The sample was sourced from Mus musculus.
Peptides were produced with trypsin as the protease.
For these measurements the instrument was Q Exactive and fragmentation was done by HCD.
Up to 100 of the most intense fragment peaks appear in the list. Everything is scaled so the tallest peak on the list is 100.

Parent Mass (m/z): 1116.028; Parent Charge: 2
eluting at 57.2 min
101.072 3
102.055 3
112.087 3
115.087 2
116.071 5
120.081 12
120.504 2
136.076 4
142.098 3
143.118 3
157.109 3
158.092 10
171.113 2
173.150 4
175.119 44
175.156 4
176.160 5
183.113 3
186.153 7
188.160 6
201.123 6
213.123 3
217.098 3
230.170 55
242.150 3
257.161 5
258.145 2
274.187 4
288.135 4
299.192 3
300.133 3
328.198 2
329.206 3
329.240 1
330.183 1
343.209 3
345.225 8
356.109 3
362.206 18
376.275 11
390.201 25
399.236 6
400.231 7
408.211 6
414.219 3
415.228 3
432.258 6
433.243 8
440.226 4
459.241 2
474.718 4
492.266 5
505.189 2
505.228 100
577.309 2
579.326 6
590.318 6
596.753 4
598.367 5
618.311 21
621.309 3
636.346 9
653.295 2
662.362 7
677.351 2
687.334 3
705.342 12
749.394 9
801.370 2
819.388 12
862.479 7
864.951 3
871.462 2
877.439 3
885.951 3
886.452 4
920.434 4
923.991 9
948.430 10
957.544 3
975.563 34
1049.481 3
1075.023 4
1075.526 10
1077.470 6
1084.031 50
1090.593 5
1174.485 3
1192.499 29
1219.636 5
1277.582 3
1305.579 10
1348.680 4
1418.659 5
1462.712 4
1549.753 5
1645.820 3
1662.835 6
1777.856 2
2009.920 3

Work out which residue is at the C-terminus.
R (arginine).

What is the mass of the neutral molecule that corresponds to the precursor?
That works out to 2230.041 Da: (m/z − 1.00728) × 2.

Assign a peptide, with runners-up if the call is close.
[TMT6plex]-C[Carbamidomethyl]DLSNEEDILSM[Oxidation]FSAVR (confident)

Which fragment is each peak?
* 175.12 = y1
* 274.19 = y2
* 345.23 = y3
* 432.26 = y4
* 579.33 = y5
* 390.20 = b1
* 505.23 = b2
* 618.31 = b3
* 705.34 = b4
* 819.39 = b5
* 948.43 = b6
* 1077.47 = b7
* 1192.50 = b8
* 1305.58 = b9
* 1418.66 = b10
* 157.11 = y1-H2O
* 158.09 = y1-NH3
* 257.16 = y2-NH3
* 328.20 = y3-NH3
* 415.23 = y4-NH3
* 662.36 = y6-CH4SO
* 749.39 = y7-CH4SO
* 862.48 = y8-CH4SO
* 975.56 = y9-CH4SO
* 1090.59 = y10-CH4SO
* 1219.64 = y11-CH4SO
* 1348.68 = y12-CH4SO
* 1462.71 = y13-CH4SO
* 1549.75 = y14-CH4SO
* 1662.84 = y15-CH4SO
* 1777.86 = y16-CH4SO
* 687.33 = b4-H2O
* 801.37 = b5-H2O
* 1174.49 = b8-H2O
* 362.21 = a1
* 590.32 = a3
* 677.35 = a4
* 920.43 = a6
* 1049.48 = a7
* 1277.58 = a9
* 1084.03 = parent-CH4SO++
* 143.12 = internal AV-CO
* 171.11 = internal AV
* 183.11 = internal LS-H2O
* 201.12 = internal LS
* 258.15 = internal SAV
* 102.06 = immonium E
* 112.09 = immonium R-NH3
* 120.08 = immonium F
* 230.17 = intact tag

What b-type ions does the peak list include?
b1, b2, b3, b4, b5, b6, b7, b8, b9 and b10.